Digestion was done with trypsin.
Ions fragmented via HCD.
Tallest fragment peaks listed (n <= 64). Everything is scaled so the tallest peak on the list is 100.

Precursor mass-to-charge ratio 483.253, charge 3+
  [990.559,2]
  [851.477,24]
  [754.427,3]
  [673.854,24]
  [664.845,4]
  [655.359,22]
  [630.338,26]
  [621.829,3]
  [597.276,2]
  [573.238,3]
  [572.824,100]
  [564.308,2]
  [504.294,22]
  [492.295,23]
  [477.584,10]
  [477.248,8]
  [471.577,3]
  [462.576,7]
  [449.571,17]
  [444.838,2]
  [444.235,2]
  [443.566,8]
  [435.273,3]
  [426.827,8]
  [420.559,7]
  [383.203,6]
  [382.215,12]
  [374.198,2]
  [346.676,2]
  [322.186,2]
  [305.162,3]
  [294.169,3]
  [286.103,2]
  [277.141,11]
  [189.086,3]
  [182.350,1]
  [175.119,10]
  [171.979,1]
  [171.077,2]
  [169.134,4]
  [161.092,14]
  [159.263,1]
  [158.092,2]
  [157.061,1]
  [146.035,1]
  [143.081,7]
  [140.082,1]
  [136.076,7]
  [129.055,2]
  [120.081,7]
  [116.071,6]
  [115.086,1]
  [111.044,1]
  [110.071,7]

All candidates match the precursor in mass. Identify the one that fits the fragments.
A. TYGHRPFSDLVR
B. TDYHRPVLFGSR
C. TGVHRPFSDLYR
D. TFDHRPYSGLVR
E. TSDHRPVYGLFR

Answer: E
The b and y ions that match come to 2 for A, 2 for B, 2 for C, 2 for D and 13 for E.

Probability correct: 0.99
Fragment ions:
immonium H 110.071
immonium F 120.081
immonium Y 136.076
y1-NH3 158.092
a2 161.092
b2-H2O 171.077
y1 175.119
b2 189.086
b3-H2O 286.103
int(HR) 294.169
y2-NH3 305.162
y2 322.186
y9(3+) 382.215
y10(3+) 420.559
y3 435.273
y11(3+) 449.571
precursor-H2O(3+) 477.248
precursor-NH3(3+) 477.584
y4 492.295
y8(2+) 504.294
y9-NH3(2+) 564.308
y9(2+) 572.824
b5 597.276
y10-NH3(2+) 621.829
y10(2+) 630.338
y5 655.359
y11-H2O(2+) 664.845
y11(2+) 673.854
y6 754.427
y7 851.477
y8-NH3 990.559